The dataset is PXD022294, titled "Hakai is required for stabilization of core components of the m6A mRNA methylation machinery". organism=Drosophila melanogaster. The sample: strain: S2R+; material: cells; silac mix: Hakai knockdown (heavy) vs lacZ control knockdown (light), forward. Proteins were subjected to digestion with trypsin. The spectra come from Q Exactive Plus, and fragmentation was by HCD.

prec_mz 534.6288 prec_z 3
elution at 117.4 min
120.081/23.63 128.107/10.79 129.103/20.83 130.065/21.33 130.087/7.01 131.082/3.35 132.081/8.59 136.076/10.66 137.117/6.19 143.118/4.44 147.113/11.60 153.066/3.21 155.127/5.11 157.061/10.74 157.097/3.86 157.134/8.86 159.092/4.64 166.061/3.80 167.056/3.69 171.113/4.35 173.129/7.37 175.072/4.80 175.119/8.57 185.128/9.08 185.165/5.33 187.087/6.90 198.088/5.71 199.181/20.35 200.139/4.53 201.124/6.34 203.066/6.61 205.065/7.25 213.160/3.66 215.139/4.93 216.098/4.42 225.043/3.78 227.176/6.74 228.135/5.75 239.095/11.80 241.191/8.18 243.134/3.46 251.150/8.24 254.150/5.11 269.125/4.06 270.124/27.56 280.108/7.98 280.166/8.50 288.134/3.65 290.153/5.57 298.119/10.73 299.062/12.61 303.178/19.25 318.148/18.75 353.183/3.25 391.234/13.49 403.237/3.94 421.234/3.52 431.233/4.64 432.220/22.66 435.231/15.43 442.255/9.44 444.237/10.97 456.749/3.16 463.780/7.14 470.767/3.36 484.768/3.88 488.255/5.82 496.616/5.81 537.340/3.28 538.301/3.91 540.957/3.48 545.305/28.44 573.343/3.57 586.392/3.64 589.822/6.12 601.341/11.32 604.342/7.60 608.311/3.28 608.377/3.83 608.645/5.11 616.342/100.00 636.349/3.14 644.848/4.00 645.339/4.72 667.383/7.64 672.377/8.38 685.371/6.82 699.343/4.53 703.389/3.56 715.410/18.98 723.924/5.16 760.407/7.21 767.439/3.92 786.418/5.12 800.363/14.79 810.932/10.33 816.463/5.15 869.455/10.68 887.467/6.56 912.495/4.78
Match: M(ox)GLIGLANTVAIEGAR - 99%
Modified residues: oxidation on M1 | Molecular formula: C68H120N20O22S | Theoretical neutral mass: 1600.8607 Da | Mass error: +2.4 ppm | Matched intensity: 35% | Bond coverage: 13 of 15 | Taxon: Drosophila melanogaster | Order not shown by the fragments: M1-G2, G14-A15
Ion assignments: 175.119 = y1, 303.178 = y3, 432.220 = y4, 545.305 = y5, 616.342 = y6, 715.410 = y7, 816.463 = y8, 205.065 = b2, 318.148 = b3, 431.233 = b4, 488.255 = b5, 601.341 = b6, 672.377 = b7, 786.418 = b8, 887.467 = b9, 912.495 = y9-H2O, 456.749 = y9-H2O++, 254.150 = b3-CH4SO, 537.340 = b6-CH4SO, 608.377 = b7-CH4SO, 869.455 = b9-H2O, 290.153 = a3, 403.237 = a4, 573.343 = a6